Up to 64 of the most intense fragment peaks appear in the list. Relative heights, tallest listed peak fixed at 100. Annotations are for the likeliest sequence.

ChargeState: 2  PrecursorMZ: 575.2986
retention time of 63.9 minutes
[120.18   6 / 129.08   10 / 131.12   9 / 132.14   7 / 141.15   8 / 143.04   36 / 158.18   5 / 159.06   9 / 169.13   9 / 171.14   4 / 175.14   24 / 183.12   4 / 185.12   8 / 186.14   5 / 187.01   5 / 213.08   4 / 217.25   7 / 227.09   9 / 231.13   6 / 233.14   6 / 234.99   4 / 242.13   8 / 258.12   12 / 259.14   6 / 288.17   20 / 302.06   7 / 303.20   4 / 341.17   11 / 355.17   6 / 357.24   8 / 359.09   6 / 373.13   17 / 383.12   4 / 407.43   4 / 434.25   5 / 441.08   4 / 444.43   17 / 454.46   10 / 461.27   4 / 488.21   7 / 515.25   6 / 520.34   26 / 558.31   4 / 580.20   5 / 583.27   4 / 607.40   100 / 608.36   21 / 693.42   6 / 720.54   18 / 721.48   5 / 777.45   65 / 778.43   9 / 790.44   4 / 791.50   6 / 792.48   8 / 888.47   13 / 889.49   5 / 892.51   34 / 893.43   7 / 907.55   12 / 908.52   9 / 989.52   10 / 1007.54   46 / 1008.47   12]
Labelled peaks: 175.14 y1 +R | 520.34 y4 +FVV | 607.40 y5 +S | 720.54 y6 +L | 777.45 y7 +G | 892.51 y8 +D | 1007.54 y9 +D | 143.04 b2 +AA | 258.12 b3 +D | 373.13 b4 +D | 158.18 y1-NH3 | 989.52 y9-H2O | 355.17 b4-H2O | 515.25 a6 | 120.18 imm. F | 608.36 y5 iso1 | 721.48 y6 iso1 | 778.43 y7 iso1 | 893.43 y8 iso1 | 1008.47 y9 iso1
Call: AADDGLSFVVR - confident
Chemical formula: C50H80N14O17
Matched intensity: 59%
Bonds covered: 7 of 10
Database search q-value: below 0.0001

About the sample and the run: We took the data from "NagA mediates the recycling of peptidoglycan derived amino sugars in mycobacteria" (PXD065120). This sample is of Mycolicibacterium smegmatis origin. Recorded for this sample: material: whole cells; medium: Middlebrook 7H9; time: mid-exponential phase (OD600 0.8); genotype: wild type. The digest was prepared with trypsin. Measurements were performed with Orbitrap Fusion as the instrument. MS2 resolution: low (0.5 m/z tolerance).